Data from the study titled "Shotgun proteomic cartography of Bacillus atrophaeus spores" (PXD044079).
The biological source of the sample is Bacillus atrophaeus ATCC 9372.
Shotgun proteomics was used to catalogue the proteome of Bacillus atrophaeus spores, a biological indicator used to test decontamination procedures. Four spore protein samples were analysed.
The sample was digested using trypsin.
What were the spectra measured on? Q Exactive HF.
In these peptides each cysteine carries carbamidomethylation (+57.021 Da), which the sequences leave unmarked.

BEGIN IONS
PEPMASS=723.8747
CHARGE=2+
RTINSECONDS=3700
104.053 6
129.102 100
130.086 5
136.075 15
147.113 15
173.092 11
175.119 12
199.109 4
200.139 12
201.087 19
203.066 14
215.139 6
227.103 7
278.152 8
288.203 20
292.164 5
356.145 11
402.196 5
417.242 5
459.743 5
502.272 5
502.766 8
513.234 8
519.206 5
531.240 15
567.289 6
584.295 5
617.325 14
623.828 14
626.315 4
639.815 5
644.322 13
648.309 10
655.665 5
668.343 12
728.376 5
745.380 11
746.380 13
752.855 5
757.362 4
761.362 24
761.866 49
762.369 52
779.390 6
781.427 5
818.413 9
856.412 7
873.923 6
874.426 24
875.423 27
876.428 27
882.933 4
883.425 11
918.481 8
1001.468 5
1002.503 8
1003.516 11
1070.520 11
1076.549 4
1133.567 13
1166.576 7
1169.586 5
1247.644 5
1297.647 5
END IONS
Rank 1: AEIGSAHLYQVMK
Chance of being right: 0.99
Modified residues: none; Elemental formula: C64H103N17O19S; Precursor mass error: +0.8 ppm; Share of listed intensity explained: 35%; Cleavages seen: 9 of 12; Protein match: Nucleotidyltransferase-like domain-containing protein (BATR1942_01950, A0ABM5LU24); Protein positions: 219-231; Taxon: Bacillus atrophaeus; Measured neutral mass: 1445.735 Da; Order not shown by the fragments: A1-E2, S5-A6, Y9-Q10
Peak identities: 104.05 -> imm M, 129.10 -> y1-H2O+, 130.09 -> y1-NH3+, 136.08 -> imm Y, 147.11 -> y1+, 173.09 -> a2+, 201.09 -> b2+, 278.15 -> y2+, 459.74 -> y7++, 567.29 -> y10++, 623.83 -> y11++, 648.31 -> b7-H2O+, 668.34 -> y5+, 779.39 -> b8+, 781.43 -> y6+, 918.48 -> y7+, 1070.52 -> b10+, 1076.55 -> y9+, 1133.57 -> y10+, 1169.59 -> b11+